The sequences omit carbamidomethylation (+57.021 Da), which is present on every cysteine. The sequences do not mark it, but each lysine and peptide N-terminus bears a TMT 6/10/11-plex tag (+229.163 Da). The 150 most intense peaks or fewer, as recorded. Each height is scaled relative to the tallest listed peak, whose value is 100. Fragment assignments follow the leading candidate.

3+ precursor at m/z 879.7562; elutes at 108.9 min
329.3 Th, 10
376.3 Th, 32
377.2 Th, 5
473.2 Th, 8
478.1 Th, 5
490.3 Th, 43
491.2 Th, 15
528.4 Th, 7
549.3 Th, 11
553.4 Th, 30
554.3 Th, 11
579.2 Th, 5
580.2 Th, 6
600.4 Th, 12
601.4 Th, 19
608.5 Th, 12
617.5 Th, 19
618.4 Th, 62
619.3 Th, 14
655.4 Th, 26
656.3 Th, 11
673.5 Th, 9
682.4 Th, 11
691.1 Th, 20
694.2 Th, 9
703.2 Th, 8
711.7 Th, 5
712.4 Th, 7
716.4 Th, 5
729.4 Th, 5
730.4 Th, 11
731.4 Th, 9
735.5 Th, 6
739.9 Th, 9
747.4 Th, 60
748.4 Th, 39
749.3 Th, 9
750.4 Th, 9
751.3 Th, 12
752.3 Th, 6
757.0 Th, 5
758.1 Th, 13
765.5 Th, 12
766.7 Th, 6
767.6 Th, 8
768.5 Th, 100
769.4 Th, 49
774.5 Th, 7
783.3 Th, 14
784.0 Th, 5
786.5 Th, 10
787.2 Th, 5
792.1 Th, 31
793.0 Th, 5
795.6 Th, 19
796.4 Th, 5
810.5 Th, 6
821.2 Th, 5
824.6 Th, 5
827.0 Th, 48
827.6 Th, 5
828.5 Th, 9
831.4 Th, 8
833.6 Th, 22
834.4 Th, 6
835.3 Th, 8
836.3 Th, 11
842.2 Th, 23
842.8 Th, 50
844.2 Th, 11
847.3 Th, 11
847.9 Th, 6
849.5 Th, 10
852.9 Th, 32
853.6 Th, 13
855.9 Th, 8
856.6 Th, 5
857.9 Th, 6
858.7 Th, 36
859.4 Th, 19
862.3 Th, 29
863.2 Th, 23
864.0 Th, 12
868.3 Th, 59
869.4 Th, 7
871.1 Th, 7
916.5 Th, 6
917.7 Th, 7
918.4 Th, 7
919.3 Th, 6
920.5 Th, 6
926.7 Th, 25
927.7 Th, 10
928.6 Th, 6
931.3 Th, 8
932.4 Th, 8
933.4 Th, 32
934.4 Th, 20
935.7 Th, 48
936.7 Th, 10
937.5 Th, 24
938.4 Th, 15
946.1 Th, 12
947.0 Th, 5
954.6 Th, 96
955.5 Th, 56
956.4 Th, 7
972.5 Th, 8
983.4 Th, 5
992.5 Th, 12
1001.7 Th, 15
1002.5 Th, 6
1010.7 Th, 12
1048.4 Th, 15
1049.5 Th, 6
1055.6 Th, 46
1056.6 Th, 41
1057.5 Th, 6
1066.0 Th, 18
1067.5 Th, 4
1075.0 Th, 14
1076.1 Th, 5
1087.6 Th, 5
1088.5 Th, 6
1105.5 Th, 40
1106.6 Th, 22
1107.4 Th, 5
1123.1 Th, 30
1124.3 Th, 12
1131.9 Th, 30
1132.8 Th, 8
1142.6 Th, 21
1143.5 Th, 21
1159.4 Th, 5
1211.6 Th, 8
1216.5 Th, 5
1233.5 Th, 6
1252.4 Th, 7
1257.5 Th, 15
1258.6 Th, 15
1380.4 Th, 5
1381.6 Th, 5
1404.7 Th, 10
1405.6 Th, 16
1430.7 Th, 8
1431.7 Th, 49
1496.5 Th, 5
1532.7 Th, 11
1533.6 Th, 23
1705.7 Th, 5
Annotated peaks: [(768.5, "b5"), (954.6, "b6"), (618.4, "y3"), (747.4, "y4"), (955.5, "b6 iso1"), (842.8, "y13^2+"), (769.4, "b5 iso1"), (935.7, "y14^2+"), (1055.6, "b7"), (490.3, "y2"), (1105.5, "y8"), (376.3, "y1"), (933.4, "y6"), (852.9, "b13^2+"), (792.1, "y12^2+"), (1131.9, "b18^2+"), (553.4, "y8^2+"), (655.4, "b4"), (1106.6, "y8 iso1"), (1142.6, "b8"), (934.4, "y6 iso1"), (691.1, "y10^2+"), (795.6, "b12^2+"), (859.4, "y5-NH3"), (617.5, "y9^2+"), (1048.4, "y7"), (1257.5, "b9"), (491.2, "y2 iso1"), (1258.6, "b9 iso1"), (619.3, "y3 iso1"), (758.1, "b11-H2O^2+"), (1010.7, "b16^2+"), (946.1, "b15^2+"), (608.5, "y9-H2O^2+"), (600.4, "y3-H2O"), (1532.7, "b11"), (730.4, "y4-NH3"), (656.3, "b4 iso1"), (1404.7, "b10"), (786.5, "b12-H2O^2+"), (750.4, "b5-H2O"), (1088.5, "y8-NH3"), (1233.5, "y9"), (1049.5, "y7 iso1"), (916.5, "y6-NH3"), (729.4, "y4-H2O"), (377.2, "y1 iso1")]
First choice: D(-h2o)NLTLWTSDM(ox)QGDGEEQNK, probability 0.65; or DNLT(-h2o)LWTSDM(ox)QGDGEEQNK, probability 0.10; or DNLTLWT(-h2o)SDM(ox)QGDGEEQNK, probability 0.05; or none of these, probability 0.20
Species: Homo sapiens

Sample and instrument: The sample was obtained from Homo sapiens. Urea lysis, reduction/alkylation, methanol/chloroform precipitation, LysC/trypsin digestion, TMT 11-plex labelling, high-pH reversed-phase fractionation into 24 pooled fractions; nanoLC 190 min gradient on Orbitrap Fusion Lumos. Conditions of this sample: run type: fraction series; strain: Jurkat; material: cells; health: T-cell acute lymphoblastic leukemia cell line; time: 4 hours; tmt channels: vehicle (DMSO) x3, ALV1 1 µM, ALV2 1 µM; fraction: 3. Protease: trypsin. How were the spectra acquired? On Orbitrap Fusion Lumos, using CID. The fragment scans are low resolution (about ±0.5 m/z).